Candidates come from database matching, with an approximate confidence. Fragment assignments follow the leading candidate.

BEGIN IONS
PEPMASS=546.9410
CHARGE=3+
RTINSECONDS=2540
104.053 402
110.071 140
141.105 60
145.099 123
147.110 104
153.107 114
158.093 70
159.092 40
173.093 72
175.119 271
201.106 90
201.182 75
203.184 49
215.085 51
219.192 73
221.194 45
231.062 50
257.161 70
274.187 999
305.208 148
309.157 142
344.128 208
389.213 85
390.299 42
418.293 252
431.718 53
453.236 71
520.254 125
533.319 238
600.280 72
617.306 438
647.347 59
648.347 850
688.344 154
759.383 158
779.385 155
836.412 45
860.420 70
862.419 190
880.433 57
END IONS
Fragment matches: y1 +R (175.119) | y2 +V (274.187) | y3 +D (389.213) | y4 +M (520.254) | y5 +P (617.306) | y5^2+ (309.157) | y6 +A (688.344) | y7 +A (759.383) | y8 +T (860.420) | b1 +[iTRAQ8plex]-I (418.293) | b2 +D (533.319) | b3 +D (648.347) | b4 +M (779.385) | b5 +T (880.433) | y1-NH3 (158.093) | y2-NH3 (257.161) | y5-NH3 (600.280) | b5-H2O (862.419) | a1 (390.299) | int(TA) (173.093) | int(DD) (231.062) | int(PMD) (344.128) | immonium M (104.053)
Shortlist:
1. [iTRAQ8plex]-IDDMTAAPMDVR (prob. 99%)
PTMs: an iTRAQ 8-plex tag on the N-terminus | Monoisotopic mass: 1637.8060 Da | Cleavages seen: 11 of 11 | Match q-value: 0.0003 | From protein: Replication protein A 32 kDa subunit (RPA2, A0A452F752) | Residues: 94-105 | Organism: Capra hircus

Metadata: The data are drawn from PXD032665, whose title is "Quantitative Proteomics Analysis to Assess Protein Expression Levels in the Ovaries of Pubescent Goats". Taxonomy: Capra hircus. Enzymatic digestion was performed using trypsin. Instrument = Q Exactive HF.